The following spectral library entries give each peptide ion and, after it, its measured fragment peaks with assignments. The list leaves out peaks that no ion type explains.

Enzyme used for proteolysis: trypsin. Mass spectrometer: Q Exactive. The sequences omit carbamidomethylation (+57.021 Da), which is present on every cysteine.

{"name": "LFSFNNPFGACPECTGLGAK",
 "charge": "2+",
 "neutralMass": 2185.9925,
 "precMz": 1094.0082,
 "MZ": [233.16, 235.11, 261.16, 262.12, 275.17, 330.18, 348.19, 373.19, 387.13, 388.26, 445.28, 463.19, 496.22, 533.22, 546.32, 602.26, 609.30, 706.36, 723.35, 732.83, 932.45, 1220.54, 1367.62, 1464.66],
 "i": [5, 1, 3, 2, 6, 2, 3, 2, 6, 2, 4, 2, 2, 1, 4, 2, 4, 4, 2, 3, 57, 37, 4, 100],
 "ann": ["a2", "internal-FS", "b2", "internal-FN", "y3", "b3-H2O", "b3", "internal-PFGA", "internal-CPE", "y4", "y5", "internal-SFNN", "internal-FSFN", "internal-PFGAC", "y6", "y12-NH3 2+", "b5", "y7", "b6", "y14 2+", "y9", "y12", "y13", "y14"]}
Chance of being right: 99%

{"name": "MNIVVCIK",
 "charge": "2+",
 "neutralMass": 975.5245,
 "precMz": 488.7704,
 "MZ": [104.05, 130.09, 147.11, 229.06, 246.09, 260.20, 359.18, 420.23, 519.30, 618.37, 731.45, 845.49],
 "i": [73, 13, 24, 14, 64, 38, 27, 48, 94, 100, 34, 53],
 "ann": ["imm. M", "y1-NH3", "y1", "b2-NH3", "b2", "y2", "b3", "y3", "y4", "y5", "y6", "y7"]}
Chance of being right: 99%

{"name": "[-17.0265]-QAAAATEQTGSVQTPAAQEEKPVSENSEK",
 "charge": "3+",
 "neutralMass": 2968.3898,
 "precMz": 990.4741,
 "MZ": [213.09, 226.12, 230.11, 231.10, 240.13, 254.11, 258.11, 297.16, 315.17, 325.15, 359.16, 368.19, 396.19, 477.23, 479.23, 497.24, 606.27, 608.27, 626.28, 693.30, 736.33, 792.38, 855.39, 863.91, 871.42, 889.43, 1017.53, 1108.54, 1146.56, 1258.59, 1275.60, 1386.65, 1403.66, 1404.68, 1474.70, 1545.73, 1625.77, 1642.79, 1743.83, 1854.88, 2115.02, 2327.10],
 "i": [2, 7, 4, 1, 1, 10, 1, 14, 2, 35, 3, 3, 16, 6, 21, 12, 2, 8, 3, 10, 2, 1, 3, 3, 2, 49, 9, 2, 10, 2, 12, 2, 2, 2, 10, 2, 11, 100, 31, 23, 21, 16],
 "ann": ["internal-TE-H2O", "a3", "y4-H2O 2+", "internal-TE", "internal-PAA", "b3", "internal-EQ", "a4", "internal-SVQ", "b4", "internal-TEQ", "a5", "b5", "y4", "b6-H2O", "b6", "y5", "b7-H2O", "b7", "y6", "b8-H2O", "y7", "b9", "y16-NH3 2+", "y8-H2O", "y8", "y9", "y21 2+", "y10", "y11-NH3", "y11", "y12-NH3", "y12", "y12 isotope", "y13", "y14", "y15-NH3", "y15", "y16", "y17-NH3", "y20", "y22-NH3"]}
Chance of being right: 99%